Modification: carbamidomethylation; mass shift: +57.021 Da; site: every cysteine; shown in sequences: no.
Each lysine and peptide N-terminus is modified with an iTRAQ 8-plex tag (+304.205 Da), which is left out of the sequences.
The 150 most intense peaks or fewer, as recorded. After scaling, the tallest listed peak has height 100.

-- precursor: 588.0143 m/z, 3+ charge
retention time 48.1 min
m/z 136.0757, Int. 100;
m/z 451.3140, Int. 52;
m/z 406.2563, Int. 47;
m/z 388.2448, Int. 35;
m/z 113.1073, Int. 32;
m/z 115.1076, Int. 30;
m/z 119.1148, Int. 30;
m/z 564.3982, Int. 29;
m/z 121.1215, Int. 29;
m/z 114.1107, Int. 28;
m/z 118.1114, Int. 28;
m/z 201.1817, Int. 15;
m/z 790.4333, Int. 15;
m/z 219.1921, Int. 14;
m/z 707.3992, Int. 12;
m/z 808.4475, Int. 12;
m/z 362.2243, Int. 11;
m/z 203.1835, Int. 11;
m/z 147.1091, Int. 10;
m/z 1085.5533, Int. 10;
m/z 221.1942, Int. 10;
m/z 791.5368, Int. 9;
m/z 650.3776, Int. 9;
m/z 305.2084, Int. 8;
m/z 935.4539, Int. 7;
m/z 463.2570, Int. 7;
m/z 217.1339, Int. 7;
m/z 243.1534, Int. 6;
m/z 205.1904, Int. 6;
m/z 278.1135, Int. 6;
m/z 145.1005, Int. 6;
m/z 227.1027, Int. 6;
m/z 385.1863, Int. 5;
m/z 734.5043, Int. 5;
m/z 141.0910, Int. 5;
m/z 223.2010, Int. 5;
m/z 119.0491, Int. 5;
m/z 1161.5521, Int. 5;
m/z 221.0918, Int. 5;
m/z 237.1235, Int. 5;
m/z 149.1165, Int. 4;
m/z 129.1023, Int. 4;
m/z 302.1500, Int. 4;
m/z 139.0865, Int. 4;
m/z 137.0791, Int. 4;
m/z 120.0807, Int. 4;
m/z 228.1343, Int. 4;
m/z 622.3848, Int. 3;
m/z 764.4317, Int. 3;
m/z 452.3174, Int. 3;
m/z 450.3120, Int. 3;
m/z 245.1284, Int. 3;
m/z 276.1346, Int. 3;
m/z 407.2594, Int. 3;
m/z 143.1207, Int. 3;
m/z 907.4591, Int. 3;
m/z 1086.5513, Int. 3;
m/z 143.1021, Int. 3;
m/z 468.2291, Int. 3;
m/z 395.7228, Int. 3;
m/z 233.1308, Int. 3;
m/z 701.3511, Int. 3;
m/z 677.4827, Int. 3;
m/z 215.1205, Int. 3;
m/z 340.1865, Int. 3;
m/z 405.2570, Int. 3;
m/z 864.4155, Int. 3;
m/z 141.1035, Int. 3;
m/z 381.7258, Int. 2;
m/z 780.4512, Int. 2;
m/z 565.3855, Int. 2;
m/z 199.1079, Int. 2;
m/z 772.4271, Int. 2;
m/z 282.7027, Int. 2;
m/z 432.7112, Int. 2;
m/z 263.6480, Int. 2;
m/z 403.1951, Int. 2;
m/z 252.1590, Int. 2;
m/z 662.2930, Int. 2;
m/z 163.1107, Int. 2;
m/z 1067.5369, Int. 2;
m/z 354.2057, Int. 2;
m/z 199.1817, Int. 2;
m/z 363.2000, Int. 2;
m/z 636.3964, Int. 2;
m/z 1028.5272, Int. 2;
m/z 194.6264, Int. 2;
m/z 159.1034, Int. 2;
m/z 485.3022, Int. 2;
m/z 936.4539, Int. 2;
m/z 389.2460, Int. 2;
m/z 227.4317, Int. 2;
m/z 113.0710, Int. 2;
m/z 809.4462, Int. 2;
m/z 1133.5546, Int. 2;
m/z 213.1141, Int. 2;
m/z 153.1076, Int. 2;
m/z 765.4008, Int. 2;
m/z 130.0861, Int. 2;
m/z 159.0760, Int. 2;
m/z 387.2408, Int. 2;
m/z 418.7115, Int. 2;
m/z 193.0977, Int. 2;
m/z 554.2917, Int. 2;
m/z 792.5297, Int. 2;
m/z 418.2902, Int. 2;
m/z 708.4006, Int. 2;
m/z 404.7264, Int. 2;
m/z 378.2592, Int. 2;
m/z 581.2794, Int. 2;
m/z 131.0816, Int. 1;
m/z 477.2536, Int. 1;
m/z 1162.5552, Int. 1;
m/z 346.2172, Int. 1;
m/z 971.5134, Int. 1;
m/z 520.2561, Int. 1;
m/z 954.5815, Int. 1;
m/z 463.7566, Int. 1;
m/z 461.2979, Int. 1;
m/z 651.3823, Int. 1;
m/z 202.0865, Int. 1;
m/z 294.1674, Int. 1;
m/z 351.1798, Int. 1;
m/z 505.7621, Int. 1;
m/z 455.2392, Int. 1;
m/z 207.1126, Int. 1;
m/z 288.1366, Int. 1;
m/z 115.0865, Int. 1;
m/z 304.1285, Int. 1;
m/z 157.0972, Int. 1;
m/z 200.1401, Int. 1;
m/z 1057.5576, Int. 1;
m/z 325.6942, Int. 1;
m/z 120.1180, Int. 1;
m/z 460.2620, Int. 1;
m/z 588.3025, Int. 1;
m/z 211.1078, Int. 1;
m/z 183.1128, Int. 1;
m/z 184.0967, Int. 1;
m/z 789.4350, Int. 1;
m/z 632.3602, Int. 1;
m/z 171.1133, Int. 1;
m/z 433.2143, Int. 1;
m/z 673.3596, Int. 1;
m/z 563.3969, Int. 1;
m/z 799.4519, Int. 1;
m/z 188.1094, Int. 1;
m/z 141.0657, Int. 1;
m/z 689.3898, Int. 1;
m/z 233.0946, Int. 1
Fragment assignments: 451.31 = y1 +K, 564.40 = y2 +L, 282.70 = y2^2, 677.48 = y3 +L, 734.50 = y4 +G, 954.58 = y6 +YG, 406.26 = b1 +T, 650.38 = b3 +PF, 707.40 = b4 +G, 808.45 = b5 +T, 971.51 = b6 +Y, 1028.53 = b7 +G, 1085.55 = b8 +G, 485.30 = b2-H2O, 632.36 = b3-H2O, 689.39 = b4-H2O, 790.43 = b5-H2O, 1067.54 = b8-H2O, 378.26 = a1, 622.38 = a3, 780.45 = a5, 1057.56 = a8, 131.08 = int GT-CO, 141.07 = int GT-H2O, 159.08 = int GT, 171.11 = int GL, 193.10 = int YG-CO, 217.13 = int PF-CO, 221.09 = int YG, 228.13 = int GGL, 245.13 = int PF, 278.11 = int YGG, 302.15 = int PFG, 403.20 = int PFGT, 136.08 = immonium Y, 305.21 = tag ion, 113.11 = reporter ion, 114.11 = reporter ion, 115.11 = reporter ion, 118.11 = reporter ion, 119.11 = reporter ion, 120.12 = reporter ion, 121.12 = reporter ion, 137.08 = immonium Y 13C, 407.26 = b1 13C, 452.32 = y1 13C, 651.38 = b3 13C, 708.40 = b4 13C, 809.45 = b5 13C, 1086.55 = b8 13C
Interpretation: TPFGTYGGLLK, probability 99%
PTMs: only the fixed ones | Monoisotopic mass: 1761.0286 Da | Share of listed intensity explained: 62% | Bond coverage: 9 of 10 | Observed mass: 1761.021 Da

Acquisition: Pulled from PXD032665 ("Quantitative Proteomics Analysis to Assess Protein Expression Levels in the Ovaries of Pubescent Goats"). organism=Capra hircus. Experimental condition: strain: Anhui white goat; material: ovary; itraq mix: prepubertal and pubertal ovaries. Protease for the digest: trypsin. Instrument for these spectra: Q Exactive HF.